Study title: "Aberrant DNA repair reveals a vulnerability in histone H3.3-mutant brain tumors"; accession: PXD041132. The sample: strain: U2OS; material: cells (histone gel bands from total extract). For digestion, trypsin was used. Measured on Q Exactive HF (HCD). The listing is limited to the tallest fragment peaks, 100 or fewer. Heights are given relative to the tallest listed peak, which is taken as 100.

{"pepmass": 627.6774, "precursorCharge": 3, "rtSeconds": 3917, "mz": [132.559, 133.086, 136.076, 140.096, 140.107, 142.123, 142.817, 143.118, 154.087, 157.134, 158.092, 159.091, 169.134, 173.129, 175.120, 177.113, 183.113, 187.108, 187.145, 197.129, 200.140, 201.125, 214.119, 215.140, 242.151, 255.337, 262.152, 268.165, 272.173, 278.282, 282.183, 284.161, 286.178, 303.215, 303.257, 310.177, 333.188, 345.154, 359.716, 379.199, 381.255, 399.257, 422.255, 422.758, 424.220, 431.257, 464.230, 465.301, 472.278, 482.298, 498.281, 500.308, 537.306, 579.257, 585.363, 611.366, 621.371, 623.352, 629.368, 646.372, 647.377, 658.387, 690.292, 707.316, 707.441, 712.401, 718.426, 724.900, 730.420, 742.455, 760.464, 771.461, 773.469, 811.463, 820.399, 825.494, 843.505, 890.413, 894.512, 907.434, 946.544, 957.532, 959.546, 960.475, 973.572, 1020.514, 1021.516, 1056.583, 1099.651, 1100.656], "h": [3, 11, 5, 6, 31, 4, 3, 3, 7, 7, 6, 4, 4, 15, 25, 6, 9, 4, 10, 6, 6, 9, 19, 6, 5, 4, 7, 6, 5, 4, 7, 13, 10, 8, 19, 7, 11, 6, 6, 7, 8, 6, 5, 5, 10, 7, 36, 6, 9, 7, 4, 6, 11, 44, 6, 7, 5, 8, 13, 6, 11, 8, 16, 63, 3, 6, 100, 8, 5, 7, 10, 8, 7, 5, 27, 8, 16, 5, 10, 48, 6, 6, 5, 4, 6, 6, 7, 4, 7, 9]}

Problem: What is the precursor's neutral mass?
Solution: Take the m/z, subtract 1.00728, multiply what remains by 3, and you get 1880.010 Da.

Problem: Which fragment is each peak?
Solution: 175.120: y1 +R, 262.152: y2 +S, 333.188: y3 +A, 464.230: y4 +M, 579.257: y5 +D, 707.316: y6 +Q, 820.399: y7 +L, 907.434: y8 +S, 1020.514: y9 +L, 215.140: b2 +LT, 399.257: b3 +K[Propionyl], 500.308: b4 +T, 647.377: b5 +F, 760.464: b6 +L, 431.257: b7++ +T, 158.092: y1-NH3, 690.292: y6-NH3, 345.154: y6-H2O++, 890.413: y8-NH3, 197.129: b2-H2O, 381.255: b3-H2O, 482.298: b4-H2O, 629.368: b5-H2O, 742.455: b6-H2O, 843.505: b7-H2O, 422.255: b7-H2O++, 187.145: a2, 173.129: internal LS-CO, 183.113: internal LS-H2O, 201.125: internal LS, 242.151: internal LQ, 268.165: internal TK[Propionyl]-H2O, 286.178: internal TK[Propionyl], 422.758: b7-H2O++ isotope, 1021.516: y9 isotope

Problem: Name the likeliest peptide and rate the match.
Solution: LTK[Propionyl]TFLTLSLQDMASR (prob. 0.90)

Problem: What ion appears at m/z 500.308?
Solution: m/z 500.308 is b4: the first 4 residues (LTKT), charge 1+.